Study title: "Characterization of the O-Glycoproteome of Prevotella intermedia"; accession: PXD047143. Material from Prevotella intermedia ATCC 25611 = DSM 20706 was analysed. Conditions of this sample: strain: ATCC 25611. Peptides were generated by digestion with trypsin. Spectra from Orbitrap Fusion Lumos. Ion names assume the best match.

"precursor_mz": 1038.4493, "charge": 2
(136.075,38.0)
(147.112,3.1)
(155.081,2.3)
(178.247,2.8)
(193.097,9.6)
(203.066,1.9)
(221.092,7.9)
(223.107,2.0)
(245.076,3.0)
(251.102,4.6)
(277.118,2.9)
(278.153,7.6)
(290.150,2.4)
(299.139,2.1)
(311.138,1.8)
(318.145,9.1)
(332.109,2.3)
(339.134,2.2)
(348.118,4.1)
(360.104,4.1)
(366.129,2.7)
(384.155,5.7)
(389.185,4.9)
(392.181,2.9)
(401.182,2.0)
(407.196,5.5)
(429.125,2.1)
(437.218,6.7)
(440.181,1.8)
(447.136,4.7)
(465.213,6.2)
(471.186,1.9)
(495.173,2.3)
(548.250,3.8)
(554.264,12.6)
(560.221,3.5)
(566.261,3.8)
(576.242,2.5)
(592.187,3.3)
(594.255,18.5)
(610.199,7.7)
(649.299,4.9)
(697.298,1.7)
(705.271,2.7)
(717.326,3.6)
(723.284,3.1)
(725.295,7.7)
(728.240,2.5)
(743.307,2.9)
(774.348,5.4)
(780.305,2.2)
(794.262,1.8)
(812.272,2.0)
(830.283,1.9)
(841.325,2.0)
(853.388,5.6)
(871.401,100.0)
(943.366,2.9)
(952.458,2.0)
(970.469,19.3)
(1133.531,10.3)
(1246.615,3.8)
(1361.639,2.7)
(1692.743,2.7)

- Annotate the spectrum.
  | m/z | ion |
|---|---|
| 147.11 | y1 |
| 278.15 | y2 |
| 407.20 | y3 |
| 554.26 | y4 |
| 717.33 | y5 |
| 774.35 | y6 |
| 871.40 | y7 |
| 970.47 | y8 |
| 1133.53 | y9 |
| 1246.62 | y10 |
| 1361.64 | y11 |
| 1692.74 | y14 |
| 221.09 | b2 |
| 384.16 | b3 |
| 471.19 | b4 |
| 830.28 | b7 |
| 943.37 | b8 |
| 389.19 | y3-H2O |
| 853.39 | y7-H2O |
| 952.46 | y8-H2O |
| 812.27 | b7-H2O |
| 193.10 | a2 |
| 155.08 | internal-PG |
| 203.07 | internal-SD |
| 223.11 | internal-YS-CO |
| 245.08 | internal-DE |
| 251.10 | internal-YS |
| 277.12 | internal-FE |
| 311.14 | internal-YF |
| 318.15 | internal-PGY |
| 332.11 | internal-SDE |
| 348.12 | internal-YSD-H2O |
| 360.10 | internal-DED |
| 366.13 | internal-YSD |
| 392.18 | internal-DLY |
| 440.18 | internal-YFE |
| 447.14 | internal-SDED |
| 465.21 | internal-PGYF |
| 495.17 | internal-YSDE |
| 594.26 | internal-PGYFE |
| 725.30 | internal-PGYFEM |
| 136.08 | immonium Y |

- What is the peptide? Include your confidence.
  GYYSDEDLYVPGYFEMK
Match confidence: confident